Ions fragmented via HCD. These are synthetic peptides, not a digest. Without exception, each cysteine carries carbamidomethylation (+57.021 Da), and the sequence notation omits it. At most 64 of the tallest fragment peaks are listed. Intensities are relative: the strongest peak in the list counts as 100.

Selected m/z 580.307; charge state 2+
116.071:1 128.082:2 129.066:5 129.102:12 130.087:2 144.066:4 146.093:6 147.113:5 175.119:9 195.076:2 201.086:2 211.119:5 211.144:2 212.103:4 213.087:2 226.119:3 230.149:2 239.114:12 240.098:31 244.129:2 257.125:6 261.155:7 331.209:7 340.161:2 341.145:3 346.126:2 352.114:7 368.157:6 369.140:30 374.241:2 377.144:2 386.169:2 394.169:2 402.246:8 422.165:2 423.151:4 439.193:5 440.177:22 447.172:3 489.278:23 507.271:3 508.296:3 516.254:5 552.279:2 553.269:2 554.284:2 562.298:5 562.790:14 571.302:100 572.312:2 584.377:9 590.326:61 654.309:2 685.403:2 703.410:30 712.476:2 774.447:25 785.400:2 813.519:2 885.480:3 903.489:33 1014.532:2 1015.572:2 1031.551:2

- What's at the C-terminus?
  R = arginine.

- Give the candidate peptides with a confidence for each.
  QQEALTSAGVR [confident, 99%]

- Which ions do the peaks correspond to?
  * 129.07 = AG internal
* 175.12 = y1+
* 201.09 = EA internal
* 239.11 = b2-H2O+
* 240.10 = b2-NH3+
* 257.13 = b2+
* 331.21 = y3+
* 368.16 = b3-H2O+
* 369.14 = b3-NH3+
* 386.17 = b3+
* 402.25 = y4+
* 439.19 = b4-H2O+
* 440.18 = b4-NH3+
* 489.28 = y5+
* 507.27 = y10-H2O++
* 552.28 = b5-H2O+
* 571.30 = p-H2O++
* 572.31 = y6-H2O+
* 590.33 = y6+
* 654.31 = b6-NH3+
* 685.40 = y7-H2O+
* 703.41 = y7+
* 774.45 = y8+
* 885.48 = y9-H2O+
* 903.49 = y9+
* 1031.55 = y10+